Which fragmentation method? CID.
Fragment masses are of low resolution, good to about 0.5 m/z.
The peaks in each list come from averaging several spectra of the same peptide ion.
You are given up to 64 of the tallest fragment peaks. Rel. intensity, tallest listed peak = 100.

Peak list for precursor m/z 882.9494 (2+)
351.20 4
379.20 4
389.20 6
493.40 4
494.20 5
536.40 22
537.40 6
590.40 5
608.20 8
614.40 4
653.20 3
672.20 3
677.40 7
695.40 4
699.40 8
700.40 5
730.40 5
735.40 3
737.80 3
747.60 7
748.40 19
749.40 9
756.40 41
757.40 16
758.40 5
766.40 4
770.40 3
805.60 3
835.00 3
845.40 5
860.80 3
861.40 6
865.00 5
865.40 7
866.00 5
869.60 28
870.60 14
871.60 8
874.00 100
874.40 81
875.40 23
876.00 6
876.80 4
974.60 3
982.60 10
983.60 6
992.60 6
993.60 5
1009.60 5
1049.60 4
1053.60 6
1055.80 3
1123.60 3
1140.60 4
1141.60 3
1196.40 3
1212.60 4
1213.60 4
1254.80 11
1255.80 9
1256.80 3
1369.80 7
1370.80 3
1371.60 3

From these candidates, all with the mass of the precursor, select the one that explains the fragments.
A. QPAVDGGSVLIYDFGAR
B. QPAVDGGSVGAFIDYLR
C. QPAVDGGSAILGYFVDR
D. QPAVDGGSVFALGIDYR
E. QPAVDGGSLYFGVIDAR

QPAVDGGSAILGYFVDR, option C. b and y ions matched in the spectrum: 5 for A, 5 for B, 12 for C, 5 for D and 5 for E.

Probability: 99%
Peak identities: 874.00 parent-H2O 2+ | 756.40 y6 | 869.60 y7 | 536.40 y4 | 757.40 y6 13C | 870.60 y7 13C | 1254.80 y12 | 982.60 y8 | 1255.80 y12 13C | 608.20 b7-NH3 | 699.40 y5 | 1369.80 y13 | 1053.60 y9 | 983.60 y8 13C | 992.60 b11-NH3 | 537.40 y4 13C | 389.20 y3 | 1009.60 b11 | 766.40 b9-NH3 | 1049.60 b12-NH3 | 1212.60 b13-NH3 | 493.40 b5-H2O | 379.20 b4-NH3 | 695.40 b8-NH3 | 1140.60 y10 | 1370.80 y13 13C | 1123.60 y10-NH3 | 1141.60 y10 13C